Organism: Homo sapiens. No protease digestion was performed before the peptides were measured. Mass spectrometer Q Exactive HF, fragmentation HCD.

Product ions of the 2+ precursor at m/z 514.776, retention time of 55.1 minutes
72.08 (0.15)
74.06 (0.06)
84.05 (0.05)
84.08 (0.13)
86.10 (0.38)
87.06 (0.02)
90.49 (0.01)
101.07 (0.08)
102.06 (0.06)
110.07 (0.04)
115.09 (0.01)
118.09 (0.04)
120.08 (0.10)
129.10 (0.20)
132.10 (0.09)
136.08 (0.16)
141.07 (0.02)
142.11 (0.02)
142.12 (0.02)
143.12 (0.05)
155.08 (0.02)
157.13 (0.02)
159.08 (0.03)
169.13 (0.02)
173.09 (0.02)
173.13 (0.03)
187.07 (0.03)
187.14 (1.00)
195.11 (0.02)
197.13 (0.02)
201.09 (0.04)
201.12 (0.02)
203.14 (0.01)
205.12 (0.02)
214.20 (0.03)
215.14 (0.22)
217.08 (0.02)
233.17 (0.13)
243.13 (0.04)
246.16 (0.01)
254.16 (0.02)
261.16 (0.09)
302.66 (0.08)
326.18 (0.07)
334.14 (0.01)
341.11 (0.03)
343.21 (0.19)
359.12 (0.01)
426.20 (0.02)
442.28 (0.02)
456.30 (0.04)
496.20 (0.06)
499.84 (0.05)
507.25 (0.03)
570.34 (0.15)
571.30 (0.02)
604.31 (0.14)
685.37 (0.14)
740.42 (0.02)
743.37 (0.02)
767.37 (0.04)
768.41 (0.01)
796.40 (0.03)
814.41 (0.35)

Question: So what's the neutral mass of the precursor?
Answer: From (m/z − 1.00728) × 2 we get 1027.537 Da.

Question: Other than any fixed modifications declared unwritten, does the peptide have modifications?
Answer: No, nothing to report.

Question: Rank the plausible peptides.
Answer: TLEDNIPRA
Certainty: near certain, 99%

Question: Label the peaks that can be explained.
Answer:
74.06	a1
84.05	E-H2O immonium
86.10	L/I immonium
87.06	N immonium
102.06	E immonium
187.14	a2
197.13	b2-H2O
215.14	b2
243.13	LE internal
246.16	y2
254.16	PR internal
326.18	y3-NH3
341.11	EDN-H2O internal
343.21	y3
359.12	EDN internal
456.30	y4
570.34	y5
685.37	y6
796.40	y7-H2O
814.41	y7

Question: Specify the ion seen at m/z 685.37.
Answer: The peak at m/z 685.37 is the ion y6, which here means the last 6 residues (DNIPRA), charge 1+.

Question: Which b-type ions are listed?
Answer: b2.

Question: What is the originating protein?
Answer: Host cell factor 1 (HCFC1, P51610), residues 313 to 321.

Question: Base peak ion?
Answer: That peak, m/z 187.14, is a2: the first 2 residues (TL), charge 1+, minus CO.